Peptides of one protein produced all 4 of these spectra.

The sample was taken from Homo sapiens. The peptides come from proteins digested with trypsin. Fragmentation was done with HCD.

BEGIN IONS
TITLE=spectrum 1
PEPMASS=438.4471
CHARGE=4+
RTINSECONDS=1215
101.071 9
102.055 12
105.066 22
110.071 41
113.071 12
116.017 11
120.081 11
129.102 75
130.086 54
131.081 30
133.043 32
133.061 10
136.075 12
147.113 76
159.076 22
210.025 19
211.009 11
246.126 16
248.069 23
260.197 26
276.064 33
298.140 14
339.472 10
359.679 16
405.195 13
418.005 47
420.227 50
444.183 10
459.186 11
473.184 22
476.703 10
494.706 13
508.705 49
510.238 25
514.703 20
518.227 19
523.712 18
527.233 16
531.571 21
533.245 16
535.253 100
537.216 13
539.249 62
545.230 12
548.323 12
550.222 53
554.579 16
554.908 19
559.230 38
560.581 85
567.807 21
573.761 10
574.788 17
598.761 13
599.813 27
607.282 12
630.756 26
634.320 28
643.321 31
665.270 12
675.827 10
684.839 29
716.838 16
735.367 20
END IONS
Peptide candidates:
* ASC(cam)M(ox)HRQETVDC(cam)LK (99%)
Peak labels: 535.25: y_4, 560.58: y_13 3+, 147.11: y_1, 129.10: y_1-H2O, 130.09: y_1-NH3, 550.22: b_9-H2O 2+, 420.23: y_3, 508.71: b_8 2+, 110.07: imm. H, 559.23: b_9 2+, 276.06: DC(cam) internal, 133.04: imm. C(cam), 643.32: y_10 2+, 131.08: a_2, 684.84: y_11-CH4SO 2+, 634.32: y_5, 260.20: y_2, 248.07: SC(cam) internal, 159.08: b_2, 531.57: y_12 3+, 735.37: y_6, 518.23: y_4-NH3, 574.79: y_9 2+, 716.84: y_11 2+, 359.68: y_6-NH3 2+, 102.06: imm. E, 339.47: b_8 3+, 444.18: b_7 2+, 101.07: imm. Q

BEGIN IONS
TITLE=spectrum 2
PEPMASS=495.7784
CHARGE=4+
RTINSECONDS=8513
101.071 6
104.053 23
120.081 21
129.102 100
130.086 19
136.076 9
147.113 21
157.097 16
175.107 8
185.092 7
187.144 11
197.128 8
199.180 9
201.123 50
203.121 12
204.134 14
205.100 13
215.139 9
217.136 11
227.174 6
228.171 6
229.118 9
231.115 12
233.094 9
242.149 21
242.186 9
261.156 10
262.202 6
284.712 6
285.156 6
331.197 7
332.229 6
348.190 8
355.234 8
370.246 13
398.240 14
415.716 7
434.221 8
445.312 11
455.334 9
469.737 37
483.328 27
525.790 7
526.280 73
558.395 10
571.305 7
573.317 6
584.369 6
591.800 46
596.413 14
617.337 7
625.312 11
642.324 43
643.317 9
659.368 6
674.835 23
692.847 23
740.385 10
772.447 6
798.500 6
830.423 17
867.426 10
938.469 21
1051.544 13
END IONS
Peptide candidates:
* LKGAILTTMLATRN(deam)FSGGK (95%)
Peak labels: 129.10: y_1-H2O, 526.28: y_10 2+, 591.80: y_11 2+, 642.32: y_12 2+, 469.74: y_9 2+, 483.33: b_5, 104.05: imm. M, 692.85: y_13 2+, 147.11: y_1, 242.15: GAI internal, 938.47: y_9, 120.08: imm. F, 130.09: y_1-NH3, 596.41: b_6, 204.13: y_2, 205.10: TM-CO internal, 370.25: b_4, 1051.54: y_10, 187.14: LT-CO internal, 867.43: y_8, 261.16: y_3, 740.39: y_14-H2O 2+, 455.33: a_5, 199.18: IL-CO internal, 233.09: TM internal, 215.14: LT internal, 242.19: b_2, 197.13: LT-H2O internal, 348.19: y_4, 355.23: GAIL internal, 434.22: y_8 2+, 227.17: IL internal, 798.50: b_8

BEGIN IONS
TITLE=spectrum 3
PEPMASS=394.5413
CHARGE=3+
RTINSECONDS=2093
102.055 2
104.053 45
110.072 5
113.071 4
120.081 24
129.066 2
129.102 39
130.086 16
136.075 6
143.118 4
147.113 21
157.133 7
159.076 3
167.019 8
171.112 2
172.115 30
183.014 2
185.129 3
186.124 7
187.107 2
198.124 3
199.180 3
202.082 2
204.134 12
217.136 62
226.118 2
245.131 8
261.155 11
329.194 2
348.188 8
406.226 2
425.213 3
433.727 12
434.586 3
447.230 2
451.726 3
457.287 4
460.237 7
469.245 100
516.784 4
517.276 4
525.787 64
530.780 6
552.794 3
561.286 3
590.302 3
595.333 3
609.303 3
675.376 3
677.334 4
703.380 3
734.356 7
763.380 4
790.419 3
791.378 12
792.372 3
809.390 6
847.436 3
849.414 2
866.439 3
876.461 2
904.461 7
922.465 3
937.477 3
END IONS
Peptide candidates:
* MLATRNFSGGK (99%)
Peak labels: 469.25: y_9 2+, 525.79: y_10 2+, 217.14: a_2, 104.05: imm. M, 129.10: y_1-H2O, 120.08: imm. F, 147.11: y_1, 130.09: y_1-NH3, 204.13: y_2, 433.73: y_8 2+, 261.16: y_3, 348.19: y_4, 245.13: b_2, 157.13: LA-CO internal, 186.12: y_2-H2O, 460.24: y_9-H2O 2+, 517.28: y_10-NH3 2+, 516.78: y_10-H2O 2+, 425.21: y_8-NH3 2+, 866.44: y_8, 185.13: LA internal, 937.48: y_9, 609.30: y_6, 849.41: y_8-NH3, 202.08: SGG internal, 329.19: ATR internal, 187.11: y_2-NH3

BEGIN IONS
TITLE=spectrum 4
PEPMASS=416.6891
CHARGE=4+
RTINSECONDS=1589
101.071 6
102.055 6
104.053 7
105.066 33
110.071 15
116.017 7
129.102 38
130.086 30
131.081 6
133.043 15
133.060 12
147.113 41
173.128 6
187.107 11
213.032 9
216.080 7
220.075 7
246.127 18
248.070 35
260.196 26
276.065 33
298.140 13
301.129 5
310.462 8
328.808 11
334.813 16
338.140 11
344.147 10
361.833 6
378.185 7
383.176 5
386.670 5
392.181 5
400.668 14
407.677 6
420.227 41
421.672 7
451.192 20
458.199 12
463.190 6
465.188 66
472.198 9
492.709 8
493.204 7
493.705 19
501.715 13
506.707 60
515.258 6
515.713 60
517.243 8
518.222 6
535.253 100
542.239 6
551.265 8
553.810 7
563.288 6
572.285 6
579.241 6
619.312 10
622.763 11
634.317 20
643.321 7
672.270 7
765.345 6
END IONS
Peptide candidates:
* SC(cam)MHRQETVDC(cam)LK (99%)
Peak labels: 535.25: y_4, 465.19: b_7 2+, 515.71: b_8 2+, 506.71: b_8-H2O 2+, 420.23: y_3, 147.11: y_1, 129.10: y_1-H2O, 248.07: b_2, 276.07: DC(cam) internal, 130.09: y_1-NH3, 260.20: y_2, 634.32: y_5, 133.04: imm. C(cam), 110.07: imm. H, 400.67: b_6 2+, 622.76: b_10 2+, 344.15: b_8 3+, 517.24: y_4-H2O, 310.46: b_7 3+, 551.27: HRQE internal, 104.05: imm. M, 643.32: y_10 2+, 672.27: b_5, 220.08: a_2, 102.06: imm. E, 518.22: y_4-NH3, 515.26: RQET internal, 101.07: imm. Q

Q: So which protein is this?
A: Calcium/calmodulin-dependent protein kinase type II subunit alpha (CAMK2A, Q9UQM7).

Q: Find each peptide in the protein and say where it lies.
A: ASCMHRQETVDCLK (278-291), SCMHRQETVDCLK (279-291), LKGAILTTMLATRNFSGGK (299-317), MLATRNFSGGK (307-317).

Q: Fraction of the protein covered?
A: A total of 33 of 478 residues (7%).